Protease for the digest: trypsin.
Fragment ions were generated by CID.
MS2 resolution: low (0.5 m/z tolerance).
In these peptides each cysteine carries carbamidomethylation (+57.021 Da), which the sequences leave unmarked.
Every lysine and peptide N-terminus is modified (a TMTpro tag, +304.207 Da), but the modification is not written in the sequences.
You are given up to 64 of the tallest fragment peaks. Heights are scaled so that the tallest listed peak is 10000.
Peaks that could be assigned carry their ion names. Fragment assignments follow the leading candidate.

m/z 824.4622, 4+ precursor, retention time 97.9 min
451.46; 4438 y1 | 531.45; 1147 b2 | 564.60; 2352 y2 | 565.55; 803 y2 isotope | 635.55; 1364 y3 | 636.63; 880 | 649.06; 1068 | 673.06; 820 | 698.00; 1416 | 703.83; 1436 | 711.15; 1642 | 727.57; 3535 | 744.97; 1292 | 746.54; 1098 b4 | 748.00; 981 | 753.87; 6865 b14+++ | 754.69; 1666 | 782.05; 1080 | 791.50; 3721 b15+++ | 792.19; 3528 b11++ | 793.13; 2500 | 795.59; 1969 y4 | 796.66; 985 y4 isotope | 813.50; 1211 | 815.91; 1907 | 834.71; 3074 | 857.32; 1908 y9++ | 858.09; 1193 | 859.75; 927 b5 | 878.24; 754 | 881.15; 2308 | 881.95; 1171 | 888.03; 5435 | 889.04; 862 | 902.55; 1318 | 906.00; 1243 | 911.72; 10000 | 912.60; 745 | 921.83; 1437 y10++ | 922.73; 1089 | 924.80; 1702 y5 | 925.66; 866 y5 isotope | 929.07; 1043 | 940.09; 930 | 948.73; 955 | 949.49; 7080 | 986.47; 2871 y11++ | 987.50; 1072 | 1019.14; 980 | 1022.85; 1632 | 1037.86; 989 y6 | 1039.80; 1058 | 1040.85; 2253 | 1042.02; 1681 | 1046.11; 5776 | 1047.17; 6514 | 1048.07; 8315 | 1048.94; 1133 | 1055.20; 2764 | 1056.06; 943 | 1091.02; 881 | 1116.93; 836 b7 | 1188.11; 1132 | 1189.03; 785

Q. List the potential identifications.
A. IISQLQEAHEEKNELECALK - very strong

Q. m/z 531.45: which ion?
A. At m/z 531.45 the ion is b2, which denotes the first 2 residues (II), charge 1+.

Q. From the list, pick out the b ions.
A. b2, b4, b5, b7, b11, b14 and b15.

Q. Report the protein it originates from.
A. EF-hand calcium-binding domain-containing protein 4B (CRACR2A, Q9BSW2), residues 204 to 223.